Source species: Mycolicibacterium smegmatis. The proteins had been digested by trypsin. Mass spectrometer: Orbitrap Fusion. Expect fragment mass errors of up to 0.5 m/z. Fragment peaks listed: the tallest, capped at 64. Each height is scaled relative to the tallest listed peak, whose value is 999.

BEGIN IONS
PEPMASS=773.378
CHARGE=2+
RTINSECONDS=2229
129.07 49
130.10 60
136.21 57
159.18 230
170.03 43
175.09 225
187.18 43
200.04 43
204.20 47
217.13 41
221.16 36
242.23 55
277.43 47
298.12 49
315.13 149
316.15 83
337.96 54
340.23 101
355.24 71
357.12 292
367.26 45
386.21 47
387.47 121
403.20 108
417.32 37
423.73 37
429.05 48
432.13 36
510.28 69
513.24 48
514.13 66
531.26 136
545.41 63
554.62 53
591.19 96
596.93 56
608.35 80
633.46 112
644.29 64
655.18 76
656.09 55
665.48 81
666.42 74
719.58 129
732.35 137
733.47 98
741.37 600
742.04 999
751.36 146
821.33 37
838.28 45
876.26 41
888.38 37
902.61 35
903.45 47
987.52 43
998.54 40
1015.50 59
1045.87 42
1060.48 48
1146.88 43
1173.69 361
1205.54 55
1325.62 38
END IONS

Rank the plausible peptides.
SEWQIETPPM[+15.9949]RR
Posterior probability: 99%
Could also be: none close

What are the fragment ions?
y1 175.09
y6^2+ 387.47
y7 902.61
y8 1015.50
y10^2+ 665.48
b2 217.13
b3 403.20
b4 531.26
b5 644.29
y8-NH3 998.54
b4-H2O 513.24
b4-NH3 514.13
W immonium 159.18

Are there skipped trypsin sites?
1, after R11.

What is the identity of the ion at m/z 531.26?
The annotation at m/z 531.26 is b4, which stands for the first 4 residues (SEWQ), charge 1+.